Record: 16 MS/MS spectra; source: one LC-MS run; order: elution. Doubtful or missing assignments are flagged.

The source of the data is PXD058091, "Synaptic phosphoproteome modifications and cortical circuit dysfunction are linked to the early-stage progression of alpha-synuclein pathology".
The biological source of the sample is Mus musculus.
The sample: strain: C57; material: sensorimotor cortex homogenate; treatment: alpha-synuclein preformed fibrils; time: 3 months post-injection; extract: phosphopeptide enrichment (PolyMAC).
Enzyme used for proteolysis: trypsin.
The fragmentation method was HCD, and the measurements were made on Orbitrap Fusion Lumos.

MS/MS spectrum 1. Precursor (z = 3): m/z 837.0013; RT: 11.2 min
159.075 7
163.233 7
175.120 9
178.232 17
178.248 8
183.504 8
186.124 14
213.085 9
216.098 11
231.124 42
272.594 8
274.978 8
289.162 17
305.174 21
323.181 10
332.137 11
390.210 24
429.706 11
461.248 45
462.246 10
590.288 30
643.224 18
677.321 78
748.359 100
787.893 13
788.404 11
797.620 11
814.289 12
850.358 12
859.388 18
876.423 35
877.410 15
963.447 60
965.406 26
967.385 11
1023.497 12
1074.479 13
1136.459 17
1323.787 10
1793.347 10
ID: GKHPDGEEDGNS[Phospho]DQSQASEATGGR 0.99
Precursor error: +1.4 ppm
Species: Mus musculus
Assignments:
| m/z | ion |
|---|---|
| 159.075 | int AS |
| 175.120 | y1 |
| 186.124 | b2 |
| 216.098 | int QS |
| 231.124 | y5 2+ |
| 289.162 | y3 |
| 305.174 | b3-H2O |
| 323.181 | b3 |
| 390.210 | y4 |
| 429.706 | y9-H2O 2+ |
| 461.248 | y5 |
| 590.288 | y6 |
| 643.224 | b12-H2O 2+ |
| 677.321 | y7 |
| 748.359 | y8 |
| 850.358 | b8 |
| 859.388 | y9-NH3 |
| 876.423 | y9 |
| 963.447 | y10 |
| 965.406 | b9 |
| 1074.479 | y11-NH3 |
| 1136.459 | b11 |

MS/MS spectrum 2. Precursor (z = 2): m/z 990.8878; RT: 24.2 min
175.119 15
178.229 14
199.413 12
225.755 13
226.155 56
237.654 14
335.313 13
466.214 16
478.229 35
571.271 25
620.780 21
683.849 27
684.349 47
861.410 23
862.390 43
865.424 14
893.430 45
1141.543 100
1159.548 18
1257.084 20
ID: S[Phospho]M[Oxidation]SDPKPLS[Phospho]PTADESSR 0.55; SM[Oxidation]S[Phospho]DPKPLS[Phospho]PTADESSR 0.35
Species: Mus musculus
Assignments for the leading candidate:
| m/z | ion |
|---|---|
| 175.119 | y1 |
| 226.155 | int PK |
| 466.214 | y9-H3PO4 2+ |
| 478.229 | y4 |
| 571.271 | y11-H3PO4 2+ |
| 683.849 | y13-H3PO4 2+ |
| 862.390 | y8 |
| 1141.543 | y11-H3PO4 |

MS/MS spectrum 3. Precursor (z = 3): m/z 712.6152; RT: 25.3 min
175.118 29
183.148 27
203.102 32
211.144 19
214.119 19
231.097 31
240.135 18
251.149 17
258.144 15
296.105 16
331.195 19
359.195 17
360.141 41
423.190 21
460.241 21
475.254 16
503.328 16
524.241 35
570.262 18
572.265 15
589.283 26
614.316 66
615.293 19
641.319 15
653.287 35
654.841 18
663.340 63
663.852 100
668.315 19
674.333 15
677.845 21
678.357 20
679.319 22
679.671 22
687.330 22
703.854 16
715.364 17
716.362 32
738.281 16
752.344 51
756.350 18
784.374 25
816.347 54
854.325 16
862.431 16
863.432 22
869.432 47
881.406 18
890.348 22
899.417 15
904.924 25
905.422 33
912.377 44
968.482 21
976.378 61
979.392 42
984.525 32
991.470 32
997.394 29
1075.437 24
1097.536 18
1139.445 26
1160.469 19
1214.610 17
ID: TTRS[Phospho]PDTSAYC[Carbamidomethyl]YETM[Oxidation]EK 0.85; T[Phospho]TRSPDTSAYC[Carbamidomethyl]YETM[Oxidation]EK 0.05
Precursor error: +0.6 ppm
Species: Mus musculus
Assignments for the leading candidate:
| m/z | ion |
|---|---|
| 203.102 | b2 |
| 258.144 | y2-H2O |
| 359.195 | y3-CH4SO |
| 423.190 | y3 |
| 460.241 | y4-CH4SO |
| 524.241 | y4 |
| 589.283 | y5-CH4SO |
| 653.287 | y5 |
| 738.281 | b6 |
| 752.344 | y6-CH4SO |
| 816.347 | y6 |
| 899.417 | b9-H3PO4 |
| 912.377 | y7-CH4SO |
| 976.378 | y7 |
| 979.392 | b9-H2O |
| 997.394 | b9 |
| 1075.437 | y8-CH4SO |
| 1139.445 | y8 |
| 1160.469 | b10 |

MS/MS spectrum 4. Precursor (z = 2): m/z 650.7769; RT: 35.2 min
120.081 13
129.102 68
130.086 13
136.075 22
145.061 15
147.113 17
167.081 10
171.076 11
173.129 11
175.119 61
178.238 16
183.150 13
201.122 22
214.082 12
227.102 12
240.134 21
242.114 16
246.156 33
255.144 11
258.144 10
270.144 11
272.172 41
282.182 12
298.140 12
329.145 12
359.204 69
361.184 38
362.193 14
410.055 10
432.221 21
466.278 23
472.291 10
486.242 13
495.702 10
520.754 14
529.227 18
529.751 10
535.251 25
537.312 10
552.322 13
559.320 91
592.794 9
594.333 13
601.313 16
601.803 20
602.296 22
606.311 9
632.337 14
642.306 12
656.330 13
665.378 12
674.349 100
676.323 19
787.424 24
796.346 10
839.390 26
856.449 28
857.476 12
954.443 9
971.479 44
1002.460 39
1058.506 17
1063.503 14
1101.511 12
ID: GSSDS[Phospho]LDSLSPR 0.99
Precursor error: +3.7 ppm
Species: Mus musculus
Assignments:
| m/z | ion |
|---|---|
| 145.061 | b2 |
| 173.129 | int SL-CO |
| 175.119 | y1 |
| 201.122 | int SL |
| 214.082 | b3-H2O |
| 255.144 | y2-NH3 |
| 272.172 | y2 |
| 359.204 | y3 |
| 472.291 | y4 |
| 486.242 | y9-H3PO4 2+ |
| 529.227 | b6-H3PO4 |
| 529.751 | y10-H3PO4 2+ |
| 559.320 | y5 |
| 656.330 | y6-H2O |
| 674.349 | y6 |
| 787.424 | y7 |
| 856.449 | y8-H3PO4 |
| 954.443 | y8 |
| 971.479 | y9-H3PO4 |
| 1058.506 | y10-H3PO4 |

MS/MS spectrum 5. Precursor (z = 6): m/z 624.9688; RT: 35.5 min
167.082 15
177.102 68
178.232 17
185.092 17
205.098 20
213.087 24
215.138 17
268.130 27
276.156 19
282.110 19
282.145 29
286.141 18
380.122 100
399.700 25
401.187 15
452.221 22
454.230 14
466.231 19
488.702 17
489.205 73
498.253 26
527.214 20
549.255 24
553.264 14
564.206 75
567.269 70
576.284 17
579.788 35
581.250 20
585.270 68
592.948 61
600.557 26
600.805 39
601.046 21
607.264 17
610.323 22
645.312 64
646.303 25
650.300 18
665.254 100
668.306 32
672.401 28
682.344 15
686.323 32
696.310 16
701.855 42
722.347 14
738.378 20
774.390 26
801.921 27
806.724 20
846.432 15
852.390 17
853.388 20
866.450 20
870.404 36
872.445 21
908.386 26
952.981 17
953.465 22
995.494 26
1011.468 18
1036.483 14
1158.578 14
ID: GFQPS[Phospho]RPTAQQEPDGKPASSPVIMASQTTHKEEK 0.25; GFQPSRPTAQQEPDGKPASS[Phospho]PVIMASQTTHKEEK 0.15; GFQPSRPT[Phospho]AQQEPDGKPASSPVIMASQTTHKEEK 0.15; GFQPSRPTAQQEPDGKPAS[Phospho]SPVIMASQTTHKEEK 0.05; other 0.40
Assignments for the leading candidate:
| m/z | ion |
|---|---|
| 177.102 | a2 |
| 205.098 | b2 |
| 276.156 | y2 |
| 579.788 | y10 2+ |
| 645.312 | y11 2+ |
| 701.855 | y12 2+ |
| 872.445 | y7 |
| 1158.578 | y10 |

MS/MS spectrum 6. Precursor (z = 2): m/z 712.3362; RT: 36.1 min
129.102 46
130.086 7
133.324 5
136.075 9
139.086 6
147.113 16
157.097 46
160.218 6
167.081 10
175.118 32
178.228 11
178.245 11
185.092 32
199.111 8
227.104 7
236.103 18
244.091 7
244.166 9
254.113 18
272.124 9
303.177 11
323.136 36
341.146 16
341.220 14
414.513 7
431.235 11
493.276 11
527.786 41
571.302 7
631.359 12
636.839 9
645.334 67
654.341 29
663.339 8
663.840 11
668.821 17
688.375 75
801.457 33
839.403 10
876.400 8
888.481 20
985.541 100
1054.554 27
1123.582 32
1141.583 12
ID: SPSS[Phospho]PSLGSLQQR 0.99
Precursor error: +5.2 ppm
Species: Mus musculus
Assignments:
| m/z | ion |
|---|---|
| 157.097 | a2 |
| 167.081 | b2-H2O |
| 175.118 | y1 |
| 185.092 | b2 |
| 254.113 | b3-H2O |
| 272.124 | b3 |
| 303.177 | y2 |
| 341.146 | b4-H3PO4 |
| 431.235 | y3 |
| 493.276 | y9 2+ |
| 527.786 | y10-H3PO4 2+ |
| 571.302 | y11-H3PO4 2+ |
| 631.359 | y5 |
| 663.339 | parent-H3PO4 2+ |
| 663.840 | parent-H3PO4 2+ isotope |
| 668.821 | y12 2+ |
| 688.375 | y6 |
| 801.457 | y7 |
| 888.481 | y8 |
| 985.541 | y9 |
| 1054.554 | y10-H3PO4 |
| 1141.583 | y11-H3PO4 |

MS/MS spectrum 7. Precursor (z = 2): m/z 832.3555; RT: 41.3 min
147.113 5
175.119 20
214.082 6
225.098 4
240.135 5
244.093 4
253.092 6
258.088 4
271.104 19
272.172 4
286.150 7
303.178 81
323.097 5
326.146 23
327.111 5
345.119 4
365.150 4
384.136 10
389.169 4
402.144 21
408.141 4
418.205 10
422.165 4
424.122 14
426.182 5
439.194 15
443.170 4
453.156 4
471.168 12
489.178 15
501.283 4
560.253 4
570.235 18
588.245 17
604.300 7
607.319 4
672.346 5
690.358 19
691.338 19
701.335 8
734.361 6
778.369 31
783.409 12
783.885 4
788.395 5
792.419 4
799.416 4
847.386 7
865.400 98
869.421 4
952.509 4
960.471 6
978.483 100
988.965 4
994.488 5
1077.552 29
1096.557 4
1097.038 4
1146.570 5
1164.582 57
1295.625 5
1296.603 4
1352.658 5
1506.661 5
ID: SGS[Phospho]GMSVISSSSVDQR 0.70; S[Phospho]GSGMSVISSSSVDQR 0.30
Species: Mus musculus
Assignments for the leading candidate:
| m/z | ion |
|---|---|
| 175.119 | y1 |
| 214.082 | b3-H3PO4 |
| 244.093 | int DQ |
| 271.104 | b4-H3PO4 |
| 286.150 | y2-NH3 |
| 303.178 | y2 |
| 389.169 | int SSVD |
| 402.144 | b5-H3PO4 |
| 418.205 | y3 |
| 489.178 | b6-H3PO4 |
| 588.245 | b7-H3PO4 |
| 604.300 | y5 |
| 691.338 | y6 |
| 701.335 | b8-H3PO4 |
| 778.369 | y7 |
| 847.386 | y8-H2O |
| 865.400 | y8 |
| 960.471 | y9-H2O |
| 978.483 | y9 |
| 1077.552 | y10 |
| 1146.570 | y11-H2O |
| 1164.582 | y11 |
| 1295.625 | y12 |
| 1352.658 | y13 |

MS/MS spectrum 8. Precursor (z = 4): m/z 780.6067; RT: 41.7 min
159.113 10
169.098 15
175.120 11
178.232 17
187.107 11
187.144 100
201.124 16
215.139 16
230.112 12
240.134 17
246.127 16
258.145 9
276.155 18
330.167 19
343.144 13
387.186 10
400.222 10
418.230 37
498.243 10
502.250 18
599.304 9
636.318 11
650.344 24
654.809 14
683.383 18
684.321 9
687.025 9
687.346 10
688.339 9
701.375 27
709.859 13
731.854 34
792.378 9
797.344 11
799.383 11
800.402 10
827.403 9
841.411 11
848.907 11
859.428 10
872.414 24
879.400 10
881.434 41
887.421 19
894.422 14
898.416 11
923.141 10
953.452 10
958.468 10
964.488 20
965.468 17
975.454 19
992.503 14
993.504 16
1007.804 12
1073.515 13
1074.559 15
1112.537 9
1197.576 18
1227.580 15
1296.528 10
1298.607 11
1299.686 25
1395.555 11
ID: VSAEGEARSVSPGVTQAVVEEHC[Carbamidomethyl]AS[Phospho]PEEK 0.85; other 0.15
Precursor error: +2.0 ppm
Species: Mus musculus
Assignments:
| m/z | ion |
|---|---|
| 159.113 | a2 |
| 169.098 | b2-H2O |
| 187.107 | b2 |
| 240.134 | b3-H2O |
| 258.145 | b3 |
| 276.155 | y2 |
| 387.186 | b4 |
| 502.250 | y4 |
| 859.428 | a9 |
| 887.421 | b9 |
| 1073.515 | b11 |
| 1227.580 | b13 |

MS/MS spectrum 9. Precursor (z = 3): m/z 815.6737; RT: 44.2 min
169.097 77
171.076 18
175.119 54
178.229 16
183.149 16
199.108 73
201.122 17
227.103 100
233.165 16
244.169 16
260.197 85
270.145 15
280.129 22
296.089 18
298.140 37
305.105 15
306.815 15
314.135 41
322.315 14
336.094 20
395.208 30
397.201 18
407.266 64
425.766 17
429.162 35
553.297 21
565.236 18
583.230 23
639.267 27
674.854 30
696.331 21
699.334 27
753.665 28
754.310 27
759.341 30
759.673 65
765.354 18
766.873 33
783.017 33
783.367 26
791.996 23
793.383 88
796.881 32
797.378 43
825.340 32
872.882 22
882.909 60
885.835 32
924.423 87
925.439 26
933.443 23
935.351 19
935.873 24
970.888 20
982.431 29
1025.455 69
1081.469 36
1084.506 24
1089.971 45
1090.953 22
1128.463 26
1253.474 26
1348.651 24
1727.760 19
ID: APESDT[Phospho]GDEDQDQERDAVFLK 0.90; APES[Phospho]DTGDEDQDQERDAVFLK 0.10
Precursor error: -1.0 ppm
Species: Mus musculus
Assignments for the leading candidate:
| m/z | ion |
|---|---|
| 169.097 | b2 |
| 260.197 | y2 |
| 270.145 | a3 |
| 280.129 | b3-H2O |
| 298.140 | b3 |
| 314.135 | int PES |
| 407.266 | y3 |
| 429.162 | int PESD |
| 553.297 | y9 2+ |
| 583.230 | b6-H3PO4 |
| 674.854 | y11 2+ |
| 783.017 | parent-H3PO4 3+ |
| 791.996 | y20 3+ |
| 796.881 | y13 2+ |
| 797.378 | y13 2+ isotope |
| 882.909 | y15 2+ |
| 885.835 | b16-H3PO4 2+ |
| 924.423 | y16-H3PO4 2+ |
| 970.888 | b18-H3PO4 2+ |
| 1025.455 | y18-H3PO4 2+ |
| 1089.971 | y19-H3PO4 2+ |

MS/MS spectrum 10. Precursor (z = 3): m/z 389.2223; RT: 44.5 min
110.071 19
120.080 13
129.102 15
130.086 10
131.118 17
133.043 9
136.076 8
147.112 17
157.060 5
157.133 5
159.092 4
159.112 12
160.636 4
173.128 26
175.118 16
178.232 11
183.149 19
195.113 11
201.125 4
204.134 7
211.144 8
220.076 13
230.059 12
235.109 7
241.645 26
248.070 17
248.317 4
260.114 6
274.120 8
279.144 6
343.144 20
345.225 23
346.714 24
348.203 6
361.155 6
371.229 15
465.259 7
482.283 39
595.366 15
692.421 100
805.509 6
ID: LC[Carbamidomethyl]SIPIHGIR 0.99
Precursor error: +1.1 ppm
Species: Mus musculus
Assignments:
| m/z | ion |
|---|---|
| 110.071 | Imm-H |
| 133.043 | Imm-C(cam) |
| 173.128 | int SI-CO |
| 175.118 | y1 |
| 183.149 | int IP-CO |
| 201.125 | int SI |
| 211.144 | int IP |
| 220.076 | int C[Carbamidomethyl]S-CO |
| 230.059 | int C[Carbamidomethyl]S-H2O |
| 241.645 | y4 2+ |
| 248.070 | int C[Carbamidomethyl]S |
| 274.120 | b2 |
| 343.144 | b3-H2O |
| 345.225 | y3 |
| 346.714 | y6 2+ |
| 348.203 | int PIH |
| 361.155 | b3 |
| 465.259 | y4-NH3 |
| 482.283 | y4 |
| 595.366 | y5 |
| 692.421 | y6 |
| 805.509 | y7 |

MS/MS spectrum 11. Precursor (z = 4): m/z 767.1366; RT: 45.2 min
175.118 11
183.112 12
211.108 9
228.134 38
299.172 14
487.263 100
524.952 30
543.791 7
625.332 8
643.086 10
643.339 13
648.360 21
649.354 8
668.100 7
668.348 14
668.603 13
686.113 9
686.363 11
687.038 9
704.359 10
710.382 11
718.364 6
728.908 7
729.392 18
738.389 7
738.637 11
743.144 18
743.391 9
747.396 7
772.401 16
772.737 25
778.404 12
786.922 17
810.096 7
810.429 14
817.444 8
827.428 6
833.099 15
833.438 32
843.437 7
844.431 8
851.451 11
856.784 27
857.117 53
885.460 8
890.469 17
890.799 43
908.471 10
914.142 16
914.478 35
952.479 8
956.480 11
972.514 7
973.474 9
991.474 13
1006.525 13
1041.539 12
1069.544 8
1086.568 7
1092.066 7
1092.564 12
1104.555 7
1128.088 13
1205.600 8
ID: LNATAS[Phospho]LEQDKIEPPRAPRPQADPSAGR 0.60; LNAT[Phospho]ASLEQDKIEPPRAPRPQADPSAGR 0.30
Species: Mus musculus
Assignments for the leading candidate:
| m/z | ion |
|---|---|
| 175.118 | y1 |
| 211.108 | b2-NH3 |
| 228.134 | b2 |
| 299.172 | b3 |
| 487.263 | y5 |
| 524.952 | y15 3+ |
| 648.360 | y18 3+ |
| 729.392 | y20 3+ |
| 738.389 | y14 2+ |
| 772.401 | y21 3+ |
| 772.737 | y21 3+ isotope |
| 778.404 | y15-NH3 2+ |
| 786.922 | y15 2+ |
| 810.096 | y22 3+ |
| 810.429 | y22 3+ isotope |
| 851.451 | y16 2+ |
| 1205.600 | y12-NH3 |

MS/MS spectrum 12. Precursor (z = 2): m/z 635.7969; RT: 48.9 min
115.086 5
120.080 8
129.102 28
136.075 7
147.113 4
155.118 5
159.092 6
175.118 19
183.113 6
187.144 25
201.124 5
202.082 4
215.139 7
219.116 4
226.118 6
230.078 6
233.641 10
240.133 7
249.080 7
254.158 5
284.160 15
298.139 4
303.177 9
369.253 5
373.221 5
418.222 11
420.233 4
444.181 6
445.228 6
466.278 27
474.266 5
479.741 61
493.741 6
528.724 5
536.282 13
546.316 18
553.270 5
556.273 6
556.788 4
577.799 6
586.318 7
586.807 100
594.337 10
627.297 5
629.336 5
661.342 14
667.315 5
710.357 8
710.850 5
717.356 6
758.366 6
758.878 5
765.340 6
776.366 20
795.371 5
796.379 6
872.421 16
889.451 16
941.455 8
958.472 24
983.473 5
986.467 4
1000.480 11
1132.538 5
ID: TLS[Phospho]LDDKGWR 0.99
Precursor error: +3.0 ppm
Species: Mus musculus
Assignments:
| m/z | ion |
|---|---|
| 159.092 | Imm-W |
| 175.118 | y1 |
| 187.144 | a2 |
| 215.139 | b2 |
| 284.160 | b3-H3PO4 |
| 418.222 | y3 |
| 445.228 | y7 2+ |
| 479.741 | y8-H3PO4 2+ |
| 528.724 | y8 2+ |
| 536.282 | y9-H3PO4 2+ |
| 546.316 | y4 |
| 586.807 | parent-H3PO4 2+ |
| 627.297 | b6-H3PO4 |
| 661.342 | y5 |
| 758.366 | y6-H2O |
| 776.366 | y6 |
| 872.421 | y7-NH3 |
| 889.451 | y7 |
| 958.472 | y8-H3PO4 |

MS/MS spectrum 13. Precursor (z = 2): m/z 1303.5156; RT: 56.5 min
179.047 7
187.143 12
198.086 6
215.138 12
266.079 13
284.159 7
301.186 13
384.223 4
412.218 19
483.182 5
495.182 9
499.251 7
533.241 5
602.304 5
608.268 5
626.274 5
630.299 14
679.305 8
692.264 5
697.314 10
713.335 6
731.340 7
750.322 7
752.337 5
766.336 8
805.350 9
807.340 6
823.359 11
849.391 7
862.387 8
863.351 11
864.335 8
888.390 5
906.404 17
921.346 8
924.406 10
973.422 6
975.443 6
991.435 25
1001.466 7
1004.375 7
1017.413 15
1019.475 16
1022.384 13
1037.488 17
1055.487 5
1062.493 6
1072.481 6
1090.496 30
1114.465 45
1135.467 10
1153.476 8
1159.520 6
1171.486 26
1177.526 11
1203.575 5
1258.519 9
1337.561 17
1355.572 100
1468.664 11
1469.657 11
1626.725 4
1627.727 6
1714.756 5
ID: TLS[Phospho]QSS[Phospho]ESGTLPSGPPGHTMEVSC[Carbamidomethyl] 0.35; TLS[Phospho]QSSES[Phospho]GTLPSGPPGHTMEVSC[Carbamidomethyl] 0.30; TLSQS[Phospho]S[Phospho]ESGTLPSGPPGHTMEVSC[Carbamidomethyl] 0.10; TLSQS[Phospho]SES[Phospho]GTLPSGPPGHTMEVSC[Carbamidomethyl] 0.10; other 0.15
Species: Mus musculus
Assignments for the leading candidate:
| m/z | ion |
|---|---|
| 179.047 | y1 |
| 187.143 | a2 |
| 215.138 | b2 |
| 266.079 | y2 |
| 284.159 | b3-H3PO4 |
| 412.218 | b4-H3PO4 |
| 499.251 | b5-H3PO4 |
| 1017.413 | y9 |
| 1114.465 | y10 |
| 1153.476 | b11-H3PO4 |
| 1171.486 | y11 |
| 1258.519 | y12 |
| 1337.561 | b13-H3PO4 |
| 1355.572 | y13 |
| 1468.664 | y14 |
| 1469.657 | y14 isotope |
| 1626.725 | y16 |
| 1627.727 | y16 isotope |

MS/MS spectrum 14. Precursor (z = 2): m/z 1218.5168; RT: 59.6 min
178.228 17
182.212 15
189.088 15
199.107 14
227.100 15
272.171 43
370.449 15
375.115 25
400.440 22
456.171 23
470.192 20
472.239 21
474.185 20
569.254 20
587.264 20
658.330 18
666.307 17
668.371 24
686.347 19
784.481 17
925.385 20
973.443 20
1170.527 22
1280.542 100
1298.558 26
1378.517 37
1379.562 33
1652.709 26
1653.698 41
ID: GSDDVLVSGEVPEC[Carbamidomethyl]EVGHMS[Phospho]PR 0.90
Precursor error: +2.3 ppm
Species: Mus musculus
Assignments:
| m/z | ion |
|---|---|
| 272.171 | y2 |
| 375.115 | b4 |
| 456.171 | b5-H2O |
| 472.239 | y4-H3PO4 |
| 474.185 | b5 |
| 569.254 | b6-H2O |
| 587.264 | b6 |
| 666.307 | y6-H3PO4 |
| 686.347 | b7 |
| 925.385 | y16 2+ |
| 1280.542 | y11-H3PO4 |
| 1378.517 | y11 |
| 1652.709 | y15-H3PO4 |

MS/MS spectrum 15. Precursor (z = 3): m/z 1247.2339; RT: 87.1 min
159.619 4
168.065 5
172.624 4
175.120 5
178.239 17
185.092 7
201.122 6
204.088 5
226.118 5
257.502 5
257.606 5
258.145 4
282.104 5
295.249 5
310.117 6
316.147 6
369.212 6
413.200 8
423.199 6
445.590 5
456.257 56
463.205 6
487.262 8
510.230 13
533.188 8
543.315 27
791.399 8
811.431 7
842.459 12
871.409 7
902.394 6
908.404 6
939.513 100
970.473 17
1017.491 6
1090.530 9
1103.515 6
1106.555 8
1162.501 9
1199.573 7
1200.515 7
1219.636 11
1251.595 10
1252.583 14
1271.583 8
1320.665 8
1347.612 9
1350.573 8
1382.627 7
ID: GHDLSPLASDILTNTSGSM[Oxidation]DEGDDY[Phospho]LPPTTPAVEK 0.30; GHDLSPLASDILTNTS[Phospho]GSM[Oxidation]DEGDDYLPPTTPAVEK 0.20; GHDLSPLASDILTNTSGS[Phospho]M[Oxidation]DEGDDYLPPTTPAVEK 0.20; GHDLSPLASDILTNT[Phospho]SGSM[Oxidation]DEGDDYLPPTTPAVEK 0.10; other 0.20
Species: Mus musculus
Assignments for the leading candidate:
| m/z | ion |
|---|---|
| 258.145 | y2-H2O |
| 310.117 | b3 |
| 369.212 | int SPLA |
| 413.200 | int DLSP |
| 423.199 | b4 |
| 510.230 | b5 |
| 543.315 | y5 |
| 791.399 | b8 |
| 842.459 | y8 |
| 939.513 | y9 |
| 1106.555 | b11 |
| 1219.636 | b12 |
| 1320.665 | b13 |

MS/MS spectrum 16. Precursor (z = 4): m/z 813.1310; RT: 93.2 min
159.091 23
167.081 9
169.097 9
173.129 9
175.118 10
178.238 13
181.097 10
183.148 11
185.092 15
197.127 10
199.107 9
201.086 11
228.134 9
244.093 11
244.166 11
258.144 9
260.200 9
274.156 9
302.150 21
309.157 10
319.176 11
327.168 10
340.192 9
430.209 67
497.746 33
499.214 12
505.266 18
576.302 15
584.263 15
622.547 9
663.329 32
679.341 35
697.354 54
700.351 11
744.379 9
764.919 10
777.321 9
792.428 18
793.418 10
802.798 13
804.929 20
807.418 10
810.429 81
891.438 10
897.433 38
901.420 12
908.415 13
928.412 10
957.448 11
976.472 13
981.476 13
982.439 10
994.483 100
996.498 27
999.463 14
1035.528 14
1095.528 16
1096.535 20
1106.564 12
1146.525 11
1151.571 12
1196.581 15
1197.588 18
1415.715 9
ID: LGGS[Phospho]AESLIPGFQPTQGDAFTTPSFSAGTAEK 0.50; LGGSAES[Phospho]LIPGFQPTQGDAFTTPSFSAGTAEK 0.35
Species: Mus musculus
Assignments for the leading candidate:
| m/z | ion |
|---|---|
| 167.081 | int PS-H2O |
| 181.097 | int PT-H2O |
| 185.092 | int PS |
| 199.107 | int PT |
| 201.086 | int AE |
| 228.134 | b3 |
| 244.093 | int GDA |
| 258.144 | y2-H2O |
| 302.150 | int PGF |
| 309.157 | int QPT-H2O |
| 327.168 | int QPT |
| 430.209 | int PGFQ |
| 497.746 | y10 2+ |
| 499.214 | int PTQGD |
| 505.266 | y5 |
| 576.302 | y6 |
| 584.263 | b7-H3PO4 |
| 663.329 | y7 |
| 697.354 | b8-H3PO4 |
| 777.321 | b8-H2O |
| 810.429 | b9-H3PO4 |
| 897.433 | y9 |
| 908.415 | b9 |
| 976.472 | y10-H2O |
| 994.483 | y10 |
| 1095.528 | y11 |
| 1096.535 | y11 isotope |
| 1196.581 | y12 |
| 1197.588 | y12 isotope |